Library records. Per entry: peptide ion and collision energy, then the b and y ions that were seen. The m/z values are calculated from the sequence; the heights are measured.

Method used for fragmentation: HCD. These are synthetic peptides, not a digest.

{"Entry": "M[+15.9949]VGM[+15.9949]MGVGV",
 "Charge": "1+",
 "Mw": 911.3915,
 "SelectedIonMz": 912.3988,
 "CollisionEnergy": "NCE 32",
 "peaks": [[175.108,5,"y2"],[247.111,51,"b2"],[274.176,7,"y3"],[304.133,88,"b3"],[331.198,4,"y4"],[451.168,100,"b4"],[462.238,17,"y5"],[582.208,24,"b5"],[609.273,6,"y6"],[639.230,38,"b6"],[666.295,9,"y7"],[738.298,20,"b7"],[795.320,4,"b8"]]}

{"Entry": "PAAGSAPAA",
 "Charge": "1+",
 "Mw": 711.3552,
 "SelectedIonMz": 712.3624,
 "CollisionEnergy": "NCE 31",
 "peaks": [[169.097,53,"b2"],[240.134,38,"b3"],[258.145,100,"y3"],[297.156,52,"b4"],[329.182,18,"y4"],[384.188,56,"b5"],[455.225,65,"b6"]]}

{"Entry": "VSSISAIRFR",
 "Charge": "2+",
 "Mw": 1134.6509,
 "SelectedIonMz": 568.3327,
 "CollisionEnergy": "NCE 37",
 "peaks": [[175.119,65,"y1"],[187.108,37,"b2"],[274.140,17,"b3"],[322.187,25,"y2"],[331.708,6,"y5^2"],[375.224,14,"y6^2"],[431.767,18,"y7^2"],[475.283,55,"y8^2"],[478.288,7,"y3"],[518.799,100,"y9^2"],[591.373,11,"y4"],[662.410,17,"y5"],[749.442,63,"y6"],[814.478,18,"b8"],[862.526,13,"y7"],[949.558,20,"y8"],[961.547,7,"b9"],[1036.590,21,"y9"]]}

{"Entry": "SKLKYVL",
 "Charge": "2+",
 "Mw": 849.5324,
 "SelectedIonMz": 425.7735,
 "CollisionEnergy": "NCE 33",
 "peaks": [[132.102,100,"y1"],[216.134,66,"b2"],[231.170,22,"y2"],[310.692,15,"b5^2"],[329.218,32,"b3"],[360.226,20,"b6^2"],[382.257,15,"y6^2"],[394.234,10,"y3"],[457.313,24,"b4"],[522.329,30,"y4"],[620.377,42,"b5"],[635.413,50,"y5"],[719.445,28,"b6"],[763.508,4,"y6"]]}

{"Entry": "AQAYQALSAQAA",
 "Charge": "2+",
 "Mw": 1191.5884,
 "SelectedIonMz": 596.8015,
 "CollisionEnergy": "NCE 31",
 "peaks": [[136.074,74,"Imm-Y"],[161.092,57,"y2"],[200.103,100,"b2"],[271.140,74,"b3"],[289.151,23,"y3"],[434.203,28,"b4"],[447.220,12,"y5"],[562.262,26,"b5"],[633.299,30,"b6"],[746.383,28,"b7"],[833.415,16,"b8"],[904.452,17,"b9"]]}

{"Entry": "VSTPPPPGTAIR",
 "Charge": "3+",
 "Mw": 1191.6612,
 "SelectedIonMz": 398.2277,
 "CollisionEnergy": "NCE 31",
 "peaks": [[175.119,49,"y1"],[187.108,4,"b2"],[230.648,3,"y4^2"],[288.203,21,"y2"],[307.685,7,"y6^2"],[356.211,11,"y7^2"],[359.240,27,"y3"],[385.208,3,"b4"],[404.737,8,"y8^2"],[453.264,5,"y9^2"],[460.288,27,"y4"],[482.261,7,"b5"],[517.309,70,"y5"],[579.314,3,"b6"],[614.362,100,"y6"],[711.415,16,"y7"],[733.388,3,"b8"],[808.468,16,"y8"]]}

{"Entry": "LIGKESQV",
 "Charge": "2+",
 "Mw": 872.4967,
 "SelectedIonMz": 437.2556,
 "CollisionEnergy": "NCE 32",
 "peaks": [[118.086,10,"y1"],[227.175,15,"b2"],[246.145,4,"y2"],[333.177,6,"y3"],[462.219,4,"y4"],[541.334,2,"b5"],[590.314,5,"y5"],[647.336,100,"y6"],[756.425,4,"b7"],[760.420,22,"y7"]]}

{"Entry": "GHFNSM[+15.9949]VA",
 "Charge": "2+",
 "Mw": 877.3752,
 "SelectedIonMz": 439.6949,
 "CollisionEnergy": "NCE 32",
 "peaks": [[189.123,30,"y2"],[195.088,64,"b2"],[272.119,12,"b5^2"],[342.156,31,"b3"],[345.637,7,"b6^2"],[456.199,31,"b4"],[543.231,100,"b5"],[690.266,61,"b6"]]}

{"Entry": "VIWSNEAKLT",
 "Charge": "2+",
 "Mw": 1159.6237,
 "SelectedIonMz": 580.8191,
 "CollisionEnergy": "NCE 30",
 "peaks": [[120.066,20,"y1"],[213.160,64,"b2"],[233.150,14,"y2"],[361.245,20,"y3"],[399.239,8,"b3"],[432.282,16,"y4"],[464.748,1,"b8^2"],[474.743,31,"y8^2"],[486.271,5,"b4"],[531.285,4,"y9^2"],[561.324,7,"y5"],[675.367,20,"y6"],[729.357,4,"b6"],[762.399,46,"y7"],[800.394,5,"b7"],[928.489,4,"b8"],[948.479,100,"y8"],[1041.573,5,"b9"],[1061.563,6,"y9"]]}

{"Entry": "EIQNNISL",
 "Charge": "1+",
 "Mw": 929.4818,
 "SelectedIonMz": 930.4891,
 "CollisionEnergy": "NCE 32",
 "peaks": [[243.134,24,"b2"],[371.193,41,"b3"],[485.235,14,"b4"],[599.278,100,"b5"],[712.362,45,"b6"]]}

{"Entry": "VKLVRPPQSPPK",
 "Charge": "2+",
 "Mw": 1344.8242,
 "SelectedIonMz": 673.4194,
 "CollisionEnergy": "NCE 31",
 "peaks": [[147.113,12,"y1"],[228.171,18,"b2"],[244.166,23,"y2"],[341.218,100,"y3"],[341.255,9,"b3"],[428.250,19,"y4"],[440.323,4,"b4"],[503.314,15,"b9^2"],[551.840,24,"b10^2"],[559.838,18,"y10^2"],[596.424,51,"b5"],[600.367,7,"b11^2"],[623.885,26,"y11^2"],[653.362,4,"y6"],[693.477,3,"b6"],[750.414,55,"y7"],[906.516,21,"y8"],[918.588,21,"b8"],[1005.620,87,"b9"],[1118.668,55,"y10"]]}

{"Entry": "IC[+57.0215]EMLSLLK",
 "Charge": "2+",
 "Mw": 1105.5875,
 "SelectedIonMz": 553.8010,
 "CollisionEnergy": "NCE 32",
 "peaks": [[147.113,27,"y1"],[260.197,20,"y2"],[274.122,28,"b2"],[373.281,7,"y3"],[403.165,6,"b3"],[417.244,4,"y7^2"],[460.313,23,"y4"],[497.259,26,"y8^2"],[534.205,5,"b4"],[573.397,17,"y5"],[704.438,31,"y6"],[734.321,3,"b6"],[833.480,85,"y7"],[847.405,6,"b7"],[993.511,100,"y8"]]}

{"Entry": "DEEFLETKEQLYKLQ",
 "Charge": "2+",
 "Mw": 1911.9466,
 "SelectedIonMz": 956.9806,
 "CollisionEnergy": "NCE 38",
 "peaks": [[147.076,30,"y1"],[245.077,100,"b2"],[260.160,21,"y2"],[374.119,95,"b3"],[388.255,21,"y3"],[521.188,21,"b4"],[551.319,7,"y4"],[634.272,5,"b5"],[664.403,2,"y5"],[864.362,2,"b7"],[921.504,1,"y7"],[1121.500,4,"b9"],[1150.647,2,"y9"],[1249.558,4,"b10"],[1279.689,1,"y10"]]}